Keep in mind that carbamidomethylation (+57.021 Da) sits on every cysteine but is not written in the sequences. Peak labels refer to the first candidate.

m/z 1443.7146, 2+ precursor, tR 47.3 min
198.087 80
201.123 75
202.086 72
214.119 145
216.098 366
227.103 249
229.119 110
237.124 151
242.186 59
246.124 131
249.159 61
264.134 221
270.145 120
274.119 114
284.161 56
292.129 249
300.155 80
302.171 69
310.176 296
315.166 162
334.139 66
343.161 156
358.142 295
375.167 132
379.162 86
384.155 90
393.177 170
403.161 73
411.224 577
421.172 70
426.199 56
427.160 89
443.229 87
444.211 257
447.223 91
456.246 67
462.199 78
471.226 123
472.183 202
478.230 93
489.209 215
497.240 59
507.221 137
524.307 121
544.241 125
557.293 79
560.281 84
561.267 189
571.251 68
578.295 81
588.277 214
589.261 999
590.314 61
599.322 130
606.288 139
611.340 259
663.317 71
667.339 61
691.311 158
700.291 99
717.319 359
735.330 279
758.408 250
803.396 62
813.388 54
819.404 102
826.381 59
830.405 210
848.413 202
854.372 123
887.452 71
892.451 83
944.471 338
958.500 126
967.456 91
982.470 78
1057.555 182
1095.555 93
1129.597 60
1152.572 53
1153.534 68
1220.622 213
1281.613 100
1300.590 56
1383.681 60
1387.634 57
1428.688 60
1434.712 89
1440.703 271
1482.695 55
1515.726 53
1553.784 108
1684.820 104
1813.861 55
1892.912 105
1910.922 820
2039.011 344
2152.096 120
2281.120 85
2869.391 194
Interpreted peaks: y2 +YK = 310.176, y3 +T = 411.224, y4 +I = 524.307, y5 +S = 611.340, y6 +F = 758.408, y7 +E = 887.452, y8 +G = 944.471, y9 +L = 1057.555, y10 +Y = 1220.622, y11 +Y = 1383.681, y12 +G = 1440.703, y13 +I = 1553.784, y14 +M = 1684.820, y15 +E = 1813.861, y16 +P = 1910.922, y17 +K = 2039.011, y18 +I = 2152.096, b2 +QY = 292.129, b3 +T = 393.177, b4 +N = 507.221, b5 +V = 606.288, b6 +E = 735.330, b7 +I = 848.413, y16-H2O = 1892.912, b2-H2O = 274.119, b3-H2O = 375.167, b4-H2O = 489.209, b5-H2O = 588.277, b5-NH3 = 589.261, b6-H2O = 717.319, b7-H2O = 830.405, b8-H2O = 958.500, a2 = 264.134, a5 = 578.295, prec-H2O++ = 1434.712, int TN-H2O = 198.087, int SI = 201.123, int NV = 214.119, int TN = 216.098, int PE = 227.103, int VE = 229.119, int IK = 242.186, int SIT-H2O = 284.161, int LGE = 300.155, int SIT = 302.171, int TNV = 315.166, int GEF = 334.139, int NVE = 343.161, int PEM = 358.142, int YTN = 379.162, int GYY = 384.155, int GEFS = 421.172, int TNVE = 444.211, int LGEF = 447.223, int NVEI = 456.246, int PEMI = 471.226, int YTNV = 478.230, int IGYY = 497.240, int PEMIGY = 691.311
Putative peptide: QYTNVEIKPEMIGYYLGEFSITYK - very high, 99%
Modifications: none
Molecular formula: C135H200N28O40S
From protein: 40S ribosomal protein S19 (PF3D7_1317800, C0H5C2)
Location: 101-124
Protein's organism: Plasmodium falciparum

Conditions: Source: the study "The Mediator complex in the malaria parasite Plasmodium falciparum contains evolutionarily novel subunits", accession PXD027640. The material is from Plasmodium falciparum 3D7. Sample conditions: strain: 3D7; genotype: PfMed31 HA-tagged; treatment: bait: PfMed31-HA. The digestion used trypsin. The spectra were recorded on Q Exactive.